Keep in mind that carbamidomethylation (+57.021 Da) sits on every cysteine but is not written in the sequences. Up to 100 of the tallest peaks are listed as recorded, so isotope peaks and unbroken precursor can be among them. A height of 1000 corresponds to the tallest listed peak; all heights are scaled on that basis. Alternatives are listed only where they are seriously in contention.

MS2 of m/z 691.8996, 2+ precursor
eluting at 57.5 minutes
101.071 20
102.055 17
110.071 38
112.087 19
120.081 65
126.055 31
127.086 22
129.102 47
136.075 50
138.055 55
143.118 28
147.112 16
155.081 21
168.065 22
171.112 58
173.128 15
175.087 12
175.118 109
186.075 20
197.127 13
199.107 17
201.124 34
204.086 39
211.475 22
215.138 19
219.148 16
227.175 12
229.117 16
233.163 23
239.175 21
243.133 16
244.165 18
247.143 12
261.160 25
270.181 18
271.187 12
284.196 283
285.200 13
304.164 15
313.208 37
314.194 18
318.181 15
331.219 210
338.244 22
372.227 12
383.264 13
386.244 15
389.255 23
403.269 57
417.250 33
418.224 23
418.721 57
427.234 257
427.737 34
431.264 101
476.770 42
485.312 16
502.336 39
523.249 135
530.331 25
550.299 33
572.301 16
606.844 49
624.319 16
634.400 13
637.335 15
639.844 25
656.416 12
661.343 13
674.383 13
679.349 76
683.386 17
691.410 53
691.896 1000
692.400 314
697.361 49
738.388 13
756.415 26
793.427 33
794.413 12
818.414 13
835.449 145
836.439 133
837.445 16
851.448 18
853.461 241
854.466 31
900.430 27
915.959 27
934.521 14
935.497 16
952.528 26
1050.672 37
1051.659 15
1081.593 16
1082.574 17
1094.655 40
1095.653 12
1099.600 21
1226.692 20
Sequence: GLLFVPPNVDRR (99%)
Bond coverage: 7 of 11
Order not shown by the fragments: G1-L2, P7-D10
What each peak is: 691.90 -> parent++ | 692.40 -> parent++ isotope | 284.20 -> b3 | 427.23 -> y7++ | 853.46 -> y7 | 331.22 -> y2 | 835.45 -> y7-H2O | 523.25 -> internal PPNVD | 836.44 -> y7-NH3 | 175.12 -> y1 | 431.26 -> b4 | 679.35 -> internal PPNVDR | 120.08 -> F immonium | 171.11 -> b2 | 418.72 -> y7-NH3++ | 403.27 -> a4 | 606.84 -> y10++ | 476.77 -> y8++ | 502.34 -> a5 | 313.21 -> y2-H2O | 427.74 -> y7++ isotope | 550.30 -> y9++ | 854.47 -> y7 isotope | 143.12 -> a2 | 952.53 -> y8 | 756.42 -> y6 | 530.33 -> b5 | 261.16 -> internal LF | 233.16 -> internal LF-CO | 418.22 -> y7-H2O++ | 1099.60 -> y9 | 112.09 -> R-NH3 immonium | 314.19 -> y2-NH3 | 1082.57 -> y9-NH3 | 683.39 -> parent-NH3++ | 935.50 -> y8-NH3 | 1081.59 -> y9-H2O | 219.15 -> internal FV-CO | 837.45 -> y7-NH3 isotope | 934.52 -> y8-H2O | 197.13 -> internal VP | 285.20 -> b3 isotope | 247.14 -> internal FV | 227.18 -> internal LL

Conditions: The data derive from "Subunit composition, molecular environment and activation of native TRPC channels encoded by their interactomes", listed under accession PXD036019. Species in the dataset: Mus musculus and Rattus norvegicus. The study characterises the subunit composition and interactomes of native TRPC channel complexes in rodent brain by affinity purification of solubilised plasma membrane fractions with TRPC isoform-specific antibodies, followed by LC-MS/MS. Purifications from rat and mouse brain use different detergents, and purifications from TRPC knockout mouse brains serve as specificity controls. The sample: material: brain plasma membrane-enriched fraction; genotype: TRPC1 knockout; treatment: affinity purification with anti-TRPC1 antibodies (1A+1B); extract: solubilised in ComplexioLyte CL-91. Peptides were generated by digestion with trypsin.